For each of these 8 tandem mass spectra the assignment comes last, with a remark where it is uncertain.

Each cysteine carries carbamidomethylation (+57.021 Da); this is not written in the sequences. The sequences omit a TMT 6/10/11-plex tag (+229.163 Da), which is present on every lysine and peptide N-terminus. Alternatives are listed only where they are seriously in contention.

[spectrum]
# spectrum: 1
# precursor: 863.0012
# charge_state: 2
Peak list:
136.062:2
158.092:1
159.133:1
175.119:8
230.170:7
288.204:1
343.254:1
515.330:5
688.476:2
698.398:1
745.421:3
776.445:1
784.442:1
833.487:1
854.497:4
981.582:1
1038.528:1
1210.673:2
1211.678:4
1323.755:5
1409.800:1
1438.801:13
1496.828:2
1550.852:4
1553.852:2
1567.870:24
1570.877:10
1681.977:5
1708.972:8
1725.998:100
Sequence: TKYETELNLR
Conf.: probable, 90%
Formula: C71[13C]8H131N17[15N]2O23
Protein: Keratin, type I cytoskeletal 14 (KRT14, P02533)
Annotation: 175.119 = y1; 230.170 = tag ion; 1323.755 = b7; 515.330 = y4; 745.421 = y6; 1210.673 = b6; 688.476 = b2; 288.204 = y2; 158.092 = y1-NH3

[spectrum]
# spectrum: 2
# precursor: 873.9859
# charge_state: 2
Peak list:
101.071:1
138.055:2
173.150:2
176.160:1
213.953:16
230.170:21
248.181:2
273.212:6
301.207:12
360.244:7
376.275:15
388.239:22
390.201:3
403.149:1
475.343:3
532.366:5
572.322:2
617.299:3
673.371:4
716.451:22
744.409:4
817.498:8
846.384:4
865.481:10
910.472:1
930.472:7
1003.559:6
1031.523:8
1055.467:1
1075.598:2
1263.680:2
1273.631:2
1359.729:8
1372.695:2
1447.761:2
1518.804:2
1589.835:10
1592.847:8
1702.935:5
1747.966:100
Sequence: ASPSTAGETPSGVK
Conf.: confident, 99%
Formula: C69[13C]8H129N17[15N]2O26
Protein: Translation initiation factor eIF2B subunit delta (EIF2B4, Q9UI10)
Annotation: 716.451 = y5; 388.239 = b2; 230.170 = tag ion; 376.275 = y1; 301.207 = b1; 817.498 = y6; 1031.523 = b9; 1359.729 = y12; 930.472 = b8; 360.244 = a2; 273.212 = a1; 1003.559 = y8; 532.366 = y3; 744.409 = b6; 673.371 = b5; 475.343 = y2; 572.322 = b4

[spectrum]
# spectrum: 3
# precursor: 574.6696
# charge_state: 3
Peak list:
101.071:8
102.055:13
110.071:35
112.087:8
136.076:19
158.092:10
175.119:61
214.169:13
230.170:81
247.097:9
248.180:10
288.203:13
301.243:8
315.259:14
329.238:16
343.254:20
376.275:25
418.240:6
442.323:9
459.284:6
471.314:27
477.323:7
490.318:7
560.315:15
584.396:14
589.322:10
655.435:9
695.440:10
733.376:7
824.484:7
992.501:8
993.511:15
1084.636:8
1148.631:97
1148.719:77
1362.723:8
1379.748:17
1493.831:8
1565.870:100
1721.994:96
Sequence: IQLANEEYKR
Conf.: confident, 99%
Formula: C71[13C]8H130N18[15N]2O22
Protein: Vacuolar ATPase assembly protein VMA12 (VMA12, Q8N511)
Annotation: 1721.994 = p; 230.170 = tag ion; 175.119 = y1; 471.314 = b2; 343.254 = b1; 136.076 = imm. Y; 1379.748 = y9; 315.259 = a1; 584.396 = b3; 102.055 = imm. E; 695.440 = y3; 158.092 = y1-NH3; 655.435 = b4; 1362.723 = y9-NH3; 112.087 = imm. R-NH3; 101.071 = imm. Q; 824.484 = y4

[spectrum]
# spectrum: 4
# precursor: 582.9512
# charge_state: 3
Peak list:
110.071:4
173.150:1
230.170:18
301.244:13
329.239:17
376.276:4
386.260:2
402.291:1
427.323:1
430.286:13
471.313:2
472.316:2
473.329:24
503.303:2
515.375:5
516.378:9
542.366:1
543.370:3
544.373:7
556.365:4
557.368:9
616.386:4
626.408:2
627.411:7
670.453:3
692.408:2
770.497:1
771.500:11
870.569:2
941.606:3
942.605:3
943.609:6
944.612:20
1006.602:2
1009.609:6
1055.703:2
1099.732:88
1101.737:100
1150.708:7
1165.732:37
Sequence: SSVLVHCSDGWDR
Conf.: possible, 55%
Lower-ranked matches: anything else - possible, 45%
Annotation: 230.170 = tag ion; 616.386 = b4; 110.071 = imm. H; 503.303 = b3

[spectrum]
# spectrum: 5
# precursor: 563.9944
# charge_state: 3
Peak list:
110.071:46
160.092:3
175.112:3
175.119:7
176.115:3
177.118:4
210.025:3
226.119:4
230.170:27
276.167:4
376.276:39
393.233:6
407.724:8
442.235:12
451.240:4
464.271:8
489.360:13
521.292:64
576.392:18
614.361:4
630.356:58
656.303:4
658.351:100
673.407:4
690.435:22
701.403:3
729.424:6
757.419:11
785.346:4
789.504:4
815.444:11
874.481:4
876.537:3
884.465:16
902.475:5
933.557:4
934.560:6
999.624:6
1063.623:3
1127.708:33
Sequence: YAGHVGSVNSIK
Conf.: confident, 99%
Formula: C70[13C]8H126N18[15N]2O21
Protein: WD repeat-containing protein 37 (WDR37, Q9Y2I8)
Annotation: 658.351 = b4; 521.292 = b3; 630.356 = a4; 110.071 = imm. H; 376.276 = y1; 230.170 = tag ion; 690.435 = y4; 576.392 = y3; 489.360 = y2; 442.235 = b7-H2O++; 757.419 = b5; 464.271 = b2; 407.724 = b6++; 393.233 = b1; 729.424 = a5; 673.407 = y4-NH3; 451.240 = b7++; 933.557 = y7; 789.504 = y5; 876.537 = y6

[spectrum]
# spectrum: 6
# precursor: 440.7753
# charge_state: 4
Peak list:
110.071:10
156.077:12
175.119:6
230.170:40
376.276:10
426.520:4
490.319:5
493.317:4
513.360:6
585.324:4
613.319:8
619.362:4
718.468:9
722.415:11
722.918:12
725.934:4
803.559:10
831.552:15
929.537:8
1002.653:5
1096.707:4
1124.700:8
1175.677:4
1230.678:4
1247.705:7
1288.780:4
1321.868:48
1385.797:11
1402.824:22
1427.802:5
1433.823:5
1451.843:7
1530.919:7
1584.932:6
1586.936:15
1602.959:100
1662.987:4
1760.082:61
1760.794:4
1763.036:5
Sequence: MKLPGRENK
Conf.: probable, 90%
Formula: C69[13C]12H141N18[15N]3O19S
Protein: Large ribosomal subunit protein eL18 (RPL18, Q07020)
Annotation: 1760.082 = p; 230.170 = tag ion; 831.552 = b3; 803.559 = a3; 376.276 = y1; 718.468 = b2; 929.537 = y6; 1124.700 = b6-NH3; 490.319 = y2; 493.317 = b5++; 619.362 = y3

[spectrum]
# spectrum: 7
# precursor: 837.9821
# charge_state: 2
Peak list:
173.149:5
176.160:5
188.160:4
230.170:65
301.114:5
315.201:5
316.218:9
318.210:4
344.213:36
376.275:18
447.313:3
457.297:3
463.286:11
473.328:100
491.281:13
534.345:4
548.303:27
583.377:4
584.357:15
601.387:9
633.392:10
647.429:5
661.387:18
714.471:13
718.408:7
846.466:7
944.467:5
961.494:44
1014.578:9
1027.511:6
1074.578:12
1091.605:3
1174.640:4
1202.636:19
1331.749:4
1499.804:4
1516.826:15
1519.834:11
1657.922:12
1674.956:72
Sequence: NFGIGQDIQPK
Conf.: confident, 99%
Formula: C70[13C]8H125N17[15N]2O21
Protein: Large ribosomal subunit protein eL8 (RPL7A, P62424)
Annotation: 473.328 = y2; 1674.956 = p; 230.170 = tag ion; 961.494 = b7; 344.213 = b1; 548.303 = b3; 1202.636 = b9; 661.387 = b4; 376.275 = y1; 584.357 = y3-NH3; 491.281 = b2; 714.471 = y4; 1074.578 = b8; 463.286 = a2; 633.392 = a4; 316.218 = a1; 1014.578 = y7; 601.387 = y3; 846.466 = b6; 718.408 = b5; 301.114 = GQD internal; 944.467 = b7-NH3; 583.377 = y3-H2O; 1331.749 = y10; 1174.640 = a9

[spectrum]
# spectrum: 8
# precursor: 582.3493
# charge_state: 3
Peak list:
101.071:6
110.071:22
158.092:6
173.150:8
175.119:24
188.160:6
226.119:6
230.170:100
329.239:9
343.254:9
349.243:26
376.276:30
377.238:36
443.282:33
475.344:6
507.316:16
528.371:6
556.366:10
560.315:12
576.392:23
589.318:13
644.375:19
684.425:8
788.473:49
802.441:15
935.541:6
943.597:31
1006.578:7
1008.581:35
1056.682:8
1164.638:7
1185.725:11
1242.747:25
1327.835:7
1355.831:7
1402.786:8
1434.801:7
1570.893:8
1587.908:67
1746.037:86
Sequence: LQKDLEGLSQR
Conf.: confident, 99%
Formula: C70[13C]8H135N19[15N]2O23
Protein: Myosin-9 (MYH9, P35579)
Annotation: 230.170 = tag ion; 943.597 = b4; 1242.747 = b7; 175.119 = y1; 802.441 = y7; 560.315 = y5; 1185.725 = b6; 343.254 = b1; 1402.786 = y10; 1056.682 = b5; 1327.835 = a8; 1355.831 = b8; 101.071 = imm. Q; 158.092 = y1-NH3

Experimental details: Species of origin: Homo sapiens. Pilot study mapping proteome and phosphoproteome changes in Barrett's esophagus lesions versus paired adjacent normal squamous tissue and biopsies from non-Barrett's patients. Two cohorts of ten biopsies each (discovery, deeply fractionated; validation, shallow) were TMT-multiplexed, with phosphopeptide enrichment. Protease: trypsin. Measured on Q Exactive HF-X. These are deconvoluted peaks, so an ion of higher charge, the precursor included, can appear at its 1+ m/z.